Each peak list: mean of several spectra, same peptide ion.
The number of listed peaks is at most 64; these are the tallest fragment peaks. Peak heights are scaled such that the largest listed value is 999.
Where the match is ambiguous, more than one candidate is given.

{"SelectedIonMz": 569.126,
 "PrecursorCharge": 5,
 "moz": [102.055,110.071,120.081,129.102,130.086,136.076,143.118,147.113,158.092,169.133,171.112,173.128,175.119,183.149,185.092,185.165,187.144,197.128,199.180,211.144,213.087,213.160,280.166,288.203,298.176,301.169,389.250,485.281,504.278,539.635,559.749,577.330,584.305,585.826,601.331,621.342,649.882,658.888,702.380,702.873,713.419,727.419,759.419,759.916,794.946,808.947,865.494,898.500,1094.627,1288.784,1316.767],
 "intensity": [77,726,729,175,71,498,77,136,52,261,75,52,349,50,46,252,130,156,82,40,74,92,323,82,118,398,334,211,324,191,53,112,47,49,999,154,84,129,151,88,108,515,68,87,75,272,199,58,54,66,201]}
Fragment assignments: 175.119 -> y1 +R; 288.203 -> y2 +L; 389.250 -> y3 +T; 504.278 -> y4 +D; 601.331 -> y5 +P; 301.169 -> y5 2+; 702.380 -> y6 +T; 213.160 -> b2 +VI; 1316.767 -> b12; 658.888 -> b12 2+; 727.419 -> b13 2+ +H; 485.281 -> b13 3+; 808.947 -> b14 2+ +Y; 539.635 -> b14 3+; 865.494 -> b15 2+ +L; 577.330 -> b15 3+; 158.092 -> y1-NH3; 584.305 -> y5-NH3; 898.500 -> y8-H2O; 1094.627 -> y10-H2O; 649.882 -> b12-H2O 2+; 185.165 -> a2; 1288.784 -> a12; 169.133 -> int. PV-CO; 183.149 -> int. LP-CO; 185.092 -> int. PD-CO; 197.128 -> int. PV; 211.144 -> int. LP; 213.087 -> int. PD; 280.166 -> int. PVT-H2O; 298.176 -> int. PVT; 102.055 -> imm(E); 110.071 -> imm(H); 136.076 -> imm(Y)
Interpretation: VIAHTLRPVESIHYLPVTLTPDTLR 90%
Calculated monoisotopic mass: 2840.5912 Da; Share of listed intensity explained: 77%; Backbone bonds with an ion: 11 of 24; Source protein: Hydroxycarboxylate dehydrogenase A (hcxA, P45579); Species: Escherichia coli

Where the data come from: Sample: Escherichia coli. Fragmentation = HCD.